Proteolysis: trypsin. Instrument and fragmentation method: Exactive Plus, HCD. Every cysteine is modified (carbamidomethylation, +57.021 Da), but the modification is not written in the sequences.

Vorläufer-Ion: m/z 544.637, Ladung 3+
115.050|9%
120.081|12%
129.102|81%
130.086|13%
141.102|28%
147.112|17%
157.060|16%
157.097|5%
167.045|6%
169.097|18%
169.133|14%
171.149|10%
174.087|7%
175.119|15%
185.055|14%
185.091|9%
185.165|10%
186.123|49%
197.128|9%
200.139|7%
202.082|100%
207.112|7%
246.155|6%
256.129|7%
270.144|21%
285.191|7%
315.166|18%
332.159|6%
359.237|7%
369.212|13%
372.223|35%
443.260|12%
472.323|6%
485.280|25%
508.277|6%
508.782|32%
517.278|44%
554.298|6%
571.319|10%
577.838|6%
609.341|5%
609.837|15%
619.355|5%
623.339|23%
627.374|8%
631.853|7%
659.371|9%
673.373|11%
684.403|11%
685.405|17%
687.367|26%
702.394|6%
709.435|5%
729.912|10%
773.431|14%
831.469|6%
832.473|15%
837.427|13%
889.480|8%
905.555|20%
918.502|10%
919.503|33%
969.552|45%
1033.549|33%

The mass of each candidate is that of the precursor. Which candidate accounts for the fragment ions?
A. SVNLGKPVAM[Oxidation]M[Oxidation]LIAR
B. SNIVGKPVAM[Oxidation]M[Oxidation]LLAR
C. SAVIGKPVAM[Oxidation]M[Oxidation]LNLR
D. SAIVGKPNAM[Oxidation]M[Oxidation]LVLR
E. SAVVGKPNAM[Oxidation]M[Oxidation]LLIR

Choice B (SNIVGKPVAM[Oxidation]M[Oxidation]LLAR). Matched b and y ions by option: 9 for A, 12 for B, 1 for C, 1 for D and 2 for E.

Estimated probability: 99%
Matched peaks: b2 = 202.082; y9-CH4SO = 969.552; y9 2+ = 517.278; y9 = 1033.549; y9-CH4SO 2+ = 485.280; b3 = 315.166; y11 2+ = 609.837; y1 = 175.119; b2-NH3 = 185.055; y7-CH4SO = 773.431; y7 = 837.427; y12 2+ = 659.371; y12-CH4SO 2+ = 627.374; int VGK = 285.191; a2 = 174.087; y3 = 359.237; y4 = 472.323; y2 = 246.155; y11-CH4SO 2+ = 577.838; y6-CH4SO = 702.394; y5 = 619.355